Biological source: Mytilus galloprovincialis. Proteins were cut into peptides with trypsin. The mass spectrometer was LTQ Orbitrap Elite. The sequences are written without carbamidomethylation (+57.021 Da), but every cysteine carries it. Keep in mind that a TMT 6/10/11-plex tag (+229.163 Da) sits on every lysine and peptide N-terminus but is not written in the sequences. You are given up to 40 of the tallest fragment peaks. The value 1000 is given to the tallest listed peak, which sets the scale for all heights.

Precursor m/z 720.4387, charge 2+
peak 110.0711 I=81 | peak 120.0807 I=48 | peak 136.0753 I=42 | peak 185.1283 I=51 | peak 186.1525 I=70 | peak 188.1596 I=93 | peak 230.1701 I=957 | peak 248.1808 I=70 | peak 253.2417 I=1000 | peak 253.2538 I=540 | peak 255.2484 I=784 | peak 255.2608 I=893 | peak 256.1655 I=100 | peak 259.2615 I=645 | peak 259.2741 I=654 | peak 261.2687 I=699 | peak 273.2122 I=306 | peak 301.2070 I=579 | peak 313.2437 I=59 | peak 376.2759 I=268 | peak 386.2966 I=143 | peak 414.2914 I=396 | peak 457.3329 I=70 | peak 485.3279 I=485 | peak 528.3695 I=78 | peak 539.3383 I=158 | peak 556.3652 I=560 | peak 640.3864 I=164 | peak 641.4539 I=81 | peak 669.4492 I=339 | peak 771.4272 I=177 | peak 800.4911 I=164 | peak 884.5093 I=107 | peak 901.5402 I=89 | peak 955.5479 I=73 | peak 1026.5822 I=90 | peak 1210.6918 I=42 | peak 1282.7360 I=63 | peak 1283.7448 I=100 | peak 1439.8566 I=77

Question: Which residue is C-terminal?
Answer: Lysine (K)

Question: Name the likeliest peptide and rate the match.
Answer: ALAALMTYK - 99%

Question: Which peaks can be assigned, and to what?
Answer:
- y1 +K, 376.2759
- y2 +Y, 539.3383
- y3 +T, 640.3864
- y4 +M, 771.4272
- y5 +L, 884.5093
- y6 +A, 955.5479
- y7 +A, 1026.5822
- b1 +A, 301.2070
- b2 +L, 414.2914
- b3 +A, 485.3279
- b4 +A, 556.3652
- b5 +L, 669.4492
- b6 +M, 800.4911
- b7 +T, 901.5402
- a1, 273.2122
- a2, 386.2966
- a3, 457.3329
- a4, 528.3695
- a5, 641.4539
- internal LAA, 256.1655
- imm(Y), 136.0753
- cleaved tag, 230.1701

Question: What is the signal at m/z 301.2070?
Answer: Ion b1 is the peak at m/z 301.2070: the first residue (A), charge 1+.

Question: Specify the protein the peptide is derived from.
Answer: glutamate dehydrogenase [NAD(P)(+)] (MGAL_10B037537, A0A8B6DR79), residues 147 to 155.

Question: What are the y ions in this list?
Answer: y1, y2, y3, y4, y5, y6 and y7.